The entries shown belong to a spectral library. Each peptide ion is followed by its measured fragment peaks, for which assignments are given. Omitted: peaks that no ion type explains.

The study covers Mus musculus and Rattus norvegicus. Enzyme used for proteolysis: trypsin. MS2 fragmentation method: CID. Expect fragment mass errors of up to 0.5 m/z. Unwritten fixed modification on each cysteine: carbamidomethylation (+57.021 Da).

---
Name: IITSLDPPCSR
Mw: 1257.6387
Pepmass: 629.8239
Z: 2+
mz_values: [731.27,1032.46,643.33,510.27,599.22,528.26,598.31,397.18,931.38,516.80,844.47,415.27,519.19,199.18,500.31,227.11,328.20,387.20,308.60,466.26,422.18]
intensity_values: [100,47,30,26,20,20,18,18,17,17,13,11,9,8,8,6,6,5,5,5,4]
ion: ["y6","y9","b6","b5-H2O","y5-NH3","b5","y5-H2O","b4-H2O","y8","y9 2+","y7","b4","y4","a2","a5","b2","b3","a4","y5 2+","y8 2+","y3"]
Match confidence: 0.99

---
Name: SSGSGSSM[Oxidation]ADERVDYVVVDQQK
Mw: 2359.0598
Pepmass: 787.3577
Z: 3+
mz_values: [716.41,1021.55,1093.58,739.39,949.45,617.33,815.46,992.90,832.50,978.52,691.59,1064.97,906.03,518.28,822.87,921.97,872.43,675.06,883.37,1107.64,403.25,634.49]
intensity_values: [100,94,73,72,68,57,44,44,36,33,32,29,29,28,25,17,15,14,13,9,9,8]
ion: ["y6","y18 2+","y9","y12 2+","y16 2+","y5","y7","y17 2+","y14 2+","y8","b14 2+","y19 2+","y15 2+","y4","b16 2+","b18 2+","b17 2+","y11 2+","b10","b21 2+","y3","b13 2+"]
Match confidence: 0.99

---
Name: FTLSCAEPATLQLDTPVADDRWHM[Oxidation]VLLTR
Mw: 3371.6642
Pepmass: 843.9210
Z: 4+
mz_values: [971.31,1027.86,863.24,913.72,855.88,1091.91,1283.04,1004.89,672.12,791.33,609.57,809.39,1042.57,1148.42,575.97,1078.60,961.96,614.55,810.35,1198.89,344.22,685.55]
intensity_values: [100,74,58,47,42,41,36,25,18,17,13,11,11,10,10,9,8,7,6,6,5,5]
ion: ["y16 2+","y17 2+","y14 2+","y15 2+","y22 3+","y18 2+","y22 2+","y26 3+","y10 2+","b7-H2O","y15 3+","b7","y27 3+","y19 2+","y14 3+","b10","y16-H2O 2+","y9 2+","b7 13C","y20 2+","b3-H2O","y17 3+"]
Match confidence: 0.99